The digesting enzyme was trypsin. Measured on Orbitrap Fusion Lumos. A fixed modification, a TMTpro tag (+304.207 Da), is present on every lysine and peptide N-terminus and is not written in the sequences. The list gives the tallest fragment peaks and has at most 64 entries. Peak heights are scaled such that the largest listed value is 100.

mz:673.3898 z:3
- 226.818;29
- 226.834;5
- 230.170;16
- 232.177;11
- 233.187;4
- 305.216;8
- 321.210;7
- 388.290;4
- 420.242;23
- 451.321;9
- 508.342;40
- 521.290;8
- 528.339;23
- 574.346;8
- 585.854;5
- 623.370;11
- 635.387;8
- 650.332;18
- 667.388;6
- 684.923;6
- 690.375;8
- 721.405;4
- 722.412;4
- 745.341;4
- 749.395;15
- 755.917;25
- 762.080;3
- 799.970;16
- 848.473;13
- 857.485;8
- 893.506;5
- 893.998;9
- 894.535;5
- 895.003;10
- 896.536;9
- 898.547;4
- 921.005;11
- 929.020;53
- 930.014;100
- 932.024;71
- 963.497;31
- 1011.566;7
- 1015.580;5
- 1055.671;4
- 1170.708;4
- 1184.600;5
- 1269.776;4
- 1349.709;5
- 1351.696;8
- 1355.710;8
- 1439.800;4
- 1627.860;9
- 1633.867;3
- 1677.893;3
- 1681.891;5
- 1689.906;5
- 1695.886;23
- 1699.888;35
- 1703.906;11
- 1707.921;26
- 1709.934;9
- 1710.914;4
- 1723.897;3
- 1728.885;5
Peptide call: DTEVVDKDGK
Confidence: 99%
Molecular formula: C69[13C]21H151N15[15N]6O29 | Monoisotopic mass: 2017.1513 Da | Backbone bonds with an ion: 9 of 9 | Order taken from the database: none
Assigned peaks: 305.216 -> whole tag | 420.242 -> b1 | 451.321 -> y1 | 508.342 -> y2 | 521.290 -> b2 | 528.339 -> y4++ | 585.854 -> y5++ | 623.370 -> y3 | 635.387 -> y6++ | 650.332 -> b3 | 667.388 -> precursor-H2O+++ | 684.923 -> y7++ | 721.405 -> a4 | 749.395 -> b4 | 755.917 -> b8++ | 799.970 -> y9++ | 848.473 -> b5 | 963.497 -> b6 | 1055.671 -> y4 | 1170.708 -> y5 | 1269.776 -> y6